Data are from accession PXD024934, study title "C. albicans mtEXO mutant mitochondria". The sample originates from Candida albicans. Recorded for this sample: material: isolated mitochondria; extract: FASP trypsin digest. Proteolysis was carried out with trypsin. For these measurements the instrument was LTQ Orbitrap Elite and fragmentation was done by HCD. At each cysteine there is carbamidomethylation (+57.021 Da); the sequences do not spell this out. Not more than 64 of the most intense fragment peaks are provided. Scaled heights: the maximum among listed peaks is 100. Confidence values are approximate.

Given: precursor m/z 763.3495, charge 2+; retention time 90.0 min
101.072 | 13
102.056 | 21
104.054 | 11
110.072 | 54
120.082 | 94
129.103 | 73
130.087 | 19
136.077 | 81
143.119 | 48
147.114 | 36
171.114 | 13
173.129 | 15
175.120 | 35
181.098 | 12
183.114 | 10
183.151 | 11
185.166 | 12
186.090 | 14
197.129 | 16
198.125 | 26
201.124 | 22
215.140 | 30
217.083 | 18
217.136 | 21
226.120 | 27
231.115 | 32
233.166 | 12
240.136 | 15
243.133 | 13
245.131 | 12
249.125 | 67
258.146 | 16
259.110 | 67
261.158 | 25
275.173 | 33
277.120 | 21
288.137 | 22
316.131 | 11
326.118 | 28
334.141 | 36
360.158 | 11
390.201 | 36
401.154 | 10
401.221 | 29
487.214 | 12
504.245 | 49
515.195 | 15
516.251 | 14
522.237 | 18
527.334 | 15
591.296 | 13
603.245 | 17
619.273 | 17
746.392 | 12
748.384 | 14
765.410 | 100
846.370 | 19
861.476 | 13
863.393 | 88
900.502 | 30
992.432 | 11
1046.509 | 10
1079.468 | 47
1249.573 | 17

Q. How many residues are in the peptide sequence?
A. Length: 13 residues.

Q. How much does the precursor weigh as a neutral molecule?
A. Taking the proton mass 1.00728 off the m/z and then multiplying by 2 gives 1524.684 Da.

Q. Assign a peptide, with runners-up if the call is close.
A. EFGISEPFDNENK (high)

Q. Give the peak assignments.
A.
  147.114 y1
  261.158 y2
  390.201 y3
  504.245 y4
  619.273 y5
  863.393 y7
  992.432 y8
  1079.468 y9
  1249.573 y11
  277.120 b2
  334.141 b3
  129.103 y1-H2O
  130.087 y1-NH3
  487.214 y4-NH3
  846.370 y7-NH3
  259.110 b2-H2O
  316.131 b3-H2O
  516.251 b5-H2O
  102.056 a1
  249.125 a2
  143.119 int GI-CO
  171.114 int GI
  173.129 int IS-CO
  183.114 int IS-H2O
  201.124 int IS
  217.083 int SE
  217.136 int PF-CO
  240.136 int GIS-H2O
  245.131 int PF
  258.146 int GIS
  360.158 int PFD
  603.245 int PFDNE
  120.082 F immonium

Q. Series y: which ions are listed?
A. y1, y2, y3, y4, y5, y7, y8, y9 and y11.

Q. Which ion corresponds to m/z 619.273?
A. The annotation at m/z 619.273 is y5, which stands for the last 5 residues (DNENK), charge 1+.

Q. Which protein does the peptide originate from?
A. SEC14 homolog 3 (PDR16, A0A1D8PD50), residues 143 to 155.